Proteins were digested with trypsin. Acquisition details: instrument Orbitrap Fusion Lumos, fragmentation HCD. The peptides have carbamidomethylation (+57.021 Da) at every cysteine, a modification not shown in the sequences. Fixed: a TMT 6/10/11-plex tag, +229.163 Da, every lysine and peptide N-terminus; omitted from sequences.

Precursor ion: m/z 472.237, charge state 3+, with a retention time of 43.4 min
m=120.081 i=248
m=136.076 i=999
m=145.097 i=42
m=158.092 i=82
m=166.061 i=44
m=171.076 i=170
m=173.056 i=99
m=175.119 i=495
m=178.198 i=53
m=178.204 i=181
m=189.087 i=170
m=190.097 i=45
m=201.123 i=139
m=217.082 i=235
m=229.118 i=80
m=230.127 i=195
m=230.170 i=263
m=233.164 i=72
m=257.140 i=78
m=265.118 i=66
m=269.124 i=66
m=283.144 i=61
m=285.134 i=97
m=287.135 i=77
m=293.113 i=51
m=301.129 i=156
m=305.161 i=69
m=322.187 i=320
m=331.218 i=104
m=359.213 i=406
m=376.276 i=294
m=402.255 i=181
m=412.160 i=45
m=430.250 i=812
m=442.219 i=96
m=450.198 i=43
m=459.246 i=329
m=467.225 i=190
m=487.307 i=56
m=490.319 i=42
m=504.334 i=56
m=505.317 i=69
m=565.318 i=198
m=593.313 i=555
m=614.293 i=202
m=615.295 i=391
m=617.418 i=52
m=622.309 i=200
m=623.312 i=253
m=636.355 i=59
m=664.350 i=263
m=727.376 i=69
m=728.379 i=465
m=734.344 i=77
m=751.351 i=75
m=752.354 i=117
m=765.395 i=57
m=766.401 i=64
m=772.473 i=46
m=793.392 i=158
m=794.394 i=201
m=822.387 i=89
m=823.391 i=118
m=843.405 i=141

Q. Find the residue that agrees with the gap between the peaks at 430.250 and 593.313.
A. Observed 163.063, residue mass 163.063, matched to tyrosine (Y).

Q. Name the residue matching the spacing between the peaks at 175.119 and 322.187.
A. The match is phenylalanine (F): gap 147.068, residue mass 147.068.

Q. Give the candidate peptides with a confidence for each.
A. EAYAEYHFR (almost certain)

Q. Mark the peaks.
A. 175.119 [y1]; 322.187 [y2]; 459.246 [y3]; 230.127 [y3^2]; 622.309 [y4]; 751.351 [y5]; 822.387 [y6]; 359.213 [b1]; 430.250 [b2]; 593.313 [b3]; 664.350 [b4]; 793.392 [b5]; 158.092 [y1-NH3]; 305.161 [y2-NH3]; 442.219 [y3-NH3]; 331.218 [a1]; 402.255 [a2]; 565.318 [a3]; 636.355 [a4]; 765.395 [a5]; 257.140 [int. HF-CO]; 265.118 [int. EY-CO]; 285.134 [int. HF]; 293.113 [int. EY]; 301.129 [int. YH]; 120.081 [Imm-F]; 136.076 [Imm-Y]; 230.170 [cleaved tag]

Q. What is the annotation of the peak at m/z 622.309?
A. You are looking at y4 at m/z 622.309, which corresponds to the last 4 residues (YHFR), charge 1+.

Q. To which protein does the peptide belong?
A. Fibrinogen alpha chain (Fga, E9PV24), residues 658 to 666.

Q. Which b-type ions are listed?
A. b1, b2, b3, b4 and b5.

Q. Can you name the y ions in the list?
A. y1, y2, y3, y4, y5 and y6.